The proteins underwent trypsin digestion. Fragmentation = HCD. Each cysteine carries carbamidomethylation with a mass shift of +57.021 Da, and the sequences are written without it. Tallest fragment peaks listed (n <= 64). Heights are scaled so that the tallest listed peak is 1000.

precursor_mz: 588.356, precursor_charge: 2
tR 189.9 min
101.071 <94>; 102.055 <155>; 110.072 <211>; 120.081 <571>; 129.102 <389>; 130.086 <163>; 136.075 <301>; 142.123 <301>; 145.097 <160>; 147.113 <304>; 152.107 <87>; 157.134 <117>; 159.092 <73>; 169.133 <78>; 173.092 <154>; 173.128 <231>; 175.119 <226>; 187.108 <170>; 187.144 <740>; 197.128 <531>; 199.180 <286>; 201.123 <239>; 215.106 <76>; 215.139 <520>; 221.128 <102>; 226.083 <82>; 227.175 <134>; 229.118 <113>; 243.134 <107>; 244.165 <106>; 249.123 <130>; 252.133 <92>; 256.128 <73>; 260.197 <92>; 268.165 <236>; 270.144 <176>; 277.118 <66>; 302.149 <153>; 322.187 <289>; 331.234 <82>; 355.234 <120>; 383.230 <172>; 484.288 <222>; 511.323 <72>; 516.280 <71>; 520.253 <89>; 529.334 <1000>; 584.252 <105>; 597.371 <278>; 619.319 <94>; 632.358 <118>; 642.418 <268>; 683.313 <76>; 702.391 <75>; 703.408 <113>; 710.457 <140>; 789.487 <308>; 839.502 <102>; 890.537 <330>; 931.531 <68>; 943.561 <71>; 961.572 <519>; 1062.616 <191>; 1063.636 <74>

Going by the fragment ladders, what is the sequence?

The neutral mass is 1174.697 Da for the 2+ precursor at m/z 588.356.

For the y series, read from the C-terminus and start from water plus a proton (19.018):
y1 147.113: +128.095 = K
y2 260.197: +113.084 = L/I
y3 331.234: +71.037 = A
y5 529.334: +198.100 = a gap consistent with P + T
y6 642.418: +113.084 = L/I
y7 789.487: +147.069 = F
y8 890.537: +101.050 = T
y9 961.572: +71.035 = A
y10 1062.616: +101.044 = T
From: last y ion; to: whole peptide (MH+); difference: 113.09 = L/I

Reading, N- to C-terminus: LTATFL<gap 198.100>ALK (unresolved stretches are given as masses). Mass does not tell L from I, so L stands for either.

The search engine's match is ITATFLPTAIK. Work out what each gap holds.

198.100 Da is PT, whose residues add up to 198.100.
The peptide's calculated mass is 1174.696 Da.

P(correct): 99%
Peak annotations:
ion	m/z
y1	147.11
y2	260.20
y3	331.23
y5	529.33
y6	642.42
y7	789.49
y8	890.54
y9	961.57
y10	1062.62
b2	215.14
y1-H2O	129.10
y1-NH3	130.09
y5-H2O	511.32
y9-H2O	943.56
b2-H2O	197.13
b3-H2O	268.17
b5-H2O	516.28
a2	187.14
int TA-CO	145.10
int TA	173.09
int TF-CO	221.13
int TF	249.12
int PTA-H2O	252.13
int PTA	270.14
int LPTA	383.23
immonium F	120.08